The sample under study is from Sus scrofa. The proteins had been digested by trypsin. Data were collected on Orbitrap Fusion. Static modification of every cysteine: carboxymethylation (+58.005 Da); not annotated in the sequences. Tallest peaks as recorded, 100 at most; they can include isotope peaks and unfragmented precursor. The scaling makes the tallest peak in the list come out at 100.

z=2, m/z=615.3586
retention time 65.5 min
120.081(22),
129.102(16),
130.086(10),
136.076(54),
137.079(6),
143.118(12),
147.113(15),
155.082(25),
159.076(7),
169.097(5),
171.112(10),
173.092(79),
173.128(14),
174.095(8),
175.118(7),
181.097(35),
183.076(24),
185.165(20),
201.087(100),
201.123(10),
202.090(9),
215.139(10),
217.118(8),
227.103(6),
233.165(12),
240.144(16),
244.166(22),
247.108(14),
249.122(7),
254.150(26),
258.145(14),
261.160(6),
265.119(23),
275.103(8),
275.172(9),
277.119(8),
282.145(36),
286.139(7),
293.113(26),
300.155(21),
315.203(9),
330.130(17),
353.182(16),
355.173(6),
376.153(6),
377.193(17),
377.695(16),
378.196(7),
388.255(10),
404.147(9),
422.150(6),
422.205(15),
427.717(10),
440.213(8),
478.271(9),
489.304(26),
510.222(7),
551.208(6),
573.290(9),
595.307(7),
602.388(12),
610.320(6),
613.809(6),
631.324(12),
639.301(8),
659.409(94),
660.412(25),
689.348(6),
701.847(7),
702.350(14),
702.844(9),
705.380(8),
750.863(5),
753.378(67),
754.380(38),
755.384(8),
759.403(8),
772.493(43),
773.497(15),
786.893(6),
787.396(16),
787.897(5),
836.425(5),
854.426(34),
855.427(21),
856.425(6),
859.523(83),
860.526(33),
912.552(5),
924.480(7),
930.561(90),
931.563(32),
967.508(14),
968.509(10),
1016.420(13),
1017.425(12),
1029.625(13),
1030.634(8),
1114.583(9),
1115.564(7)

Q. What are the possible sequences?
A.
1. EAVASLGLTLQK (confident, 99%)

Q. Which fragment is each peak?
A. 129.102 y1-H2O | 130.086 y1-NH3 | 143.118 int AV-CO | 147.113 y1 | 159.076 int AS | 171.112 int AV | 173.092 a2 | 173.128 int SL-CO | 174.095 a2+i | 183.076 b2-H2O | 201.087 b2 | 201.123 int SL | 202.090 b2+i | 215.139 int LT | 258.145 y2-NH3 | 275.172 y2 | 282.145 b3-H2O | 300.155 b3 | 353.182 b4-H2O | 388.255 y3 | 440.213 b5-H2O | 489.304 y4 | 602.388 y5 | 610.320 b7-H2O | 659.409 y6 | 660.412 y6+i | 772.493 y7 | 773.497 y7+i | 859.523 y8 | 860.526 y8+i | 912.552 y9-H2O | 930.561 y9 | 931.563 y9+i | 1029.625 y10 | 1030.634 y10+i

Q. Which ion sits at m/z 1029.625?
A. You are looking at y10 at m/z 1029.625, which corresponds to the last 10 residues (VASLGLTLQK), charge 1+.

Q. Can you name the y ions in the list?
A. y1, y2, y3, y4, y5, y6, y7, y8, y9 and y10.

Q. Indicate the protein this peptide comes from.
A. Sad1 and UNC84 domain containing 2 (SUN2, A0A8W4FNM2), residues 540 to 551.